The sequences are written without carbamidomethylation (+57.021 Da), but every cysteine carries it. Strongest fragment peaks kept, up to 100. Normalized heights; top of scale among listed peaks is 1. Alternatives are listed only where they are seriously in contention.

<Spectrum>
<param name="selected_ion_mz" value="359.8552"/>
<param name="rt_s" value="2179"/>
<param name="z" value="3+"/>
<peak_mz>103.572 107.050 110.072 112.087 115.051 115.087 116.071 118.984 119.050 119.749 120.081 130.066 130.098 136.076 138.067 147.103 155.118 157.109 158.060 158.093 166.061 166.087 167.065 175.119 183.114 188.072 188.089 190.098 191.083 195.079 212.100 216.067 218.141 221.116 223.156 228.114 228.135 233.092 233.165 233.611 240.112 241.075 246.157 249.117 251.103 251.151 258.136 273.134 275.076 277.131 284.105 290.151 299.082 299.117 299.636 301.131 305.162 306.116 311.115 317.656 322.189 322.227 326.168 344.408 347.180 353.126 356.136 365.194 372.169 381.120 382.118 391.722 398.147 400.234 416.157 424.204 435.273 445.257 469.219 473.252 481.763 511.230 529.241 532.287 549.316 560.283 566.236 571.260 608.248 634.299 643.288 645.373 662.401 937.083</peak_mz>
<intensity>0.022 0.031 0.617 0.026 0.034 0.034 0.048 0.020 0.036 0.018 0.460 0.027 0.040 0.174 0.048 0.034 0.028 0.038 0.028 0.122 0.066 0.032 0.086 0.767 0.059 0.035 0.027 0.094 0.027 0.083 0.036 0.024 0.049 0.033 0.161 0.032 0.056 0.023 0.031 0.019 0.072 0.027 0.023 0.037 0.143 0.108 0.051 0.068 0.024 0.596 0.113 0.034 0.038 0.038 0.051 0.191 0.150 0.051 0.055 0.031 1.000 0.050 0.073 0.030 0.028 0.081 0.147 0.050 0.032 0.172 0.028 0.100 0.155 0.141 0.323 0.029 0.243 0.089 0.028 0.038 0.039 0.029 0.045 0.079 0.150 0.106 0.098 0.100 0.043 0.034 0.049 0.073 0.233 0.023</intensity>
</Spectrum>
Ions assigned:
Imm-H	110.072
Imm-R-NH3	112.087
Imm-F	120.081
Imm-Y	136.076
y1-H2O	157.109
y1-NH3	158.093
y1	175.119
y3++	218.141
internal HI-CO	223.156
internal IN	228.135
a2	251.103
internal HI	251.151
internal YH-CO	273.134
internal YH	301.131
y2-NH3	305.162
y2	322.189
internal HIN	365.194
y6-NH3++	391.722
b3-H2O	398.147
y6++	400.234
b3	416.157
y3	435.273
y7-NH3++	473.252
y7++	481.763
b4-H2O	511.230
b4	529.241
y4-NH3	532.287
y4	549.316
b5	643.288
y5-NH3	645.373
y5	662.401
Ranking:
1. DYHINLFR (very strong, 99%)
Chemical formula: C50H72N14O13
Error: +3.2 ppm
Share of listed intensity explained: 62%
Cleavages seen: 7 of 7
Source protein: C3/C5 convertase (LOC106569366, A0ABM3CUK0)
Location: 726-733
Organism: Salmo salar
Observed mass: 1076.544 Da
Stretches of unproven order: none

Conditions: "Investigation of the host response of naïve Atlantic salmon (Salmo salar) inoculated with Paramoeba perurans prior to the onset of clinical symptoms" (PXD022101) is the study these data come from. The sample originates from Salmo salar. Experimental condition: material: blood serum. Proteins were subjected to digestion with trypsin. Measured on Q Exactive (HCD).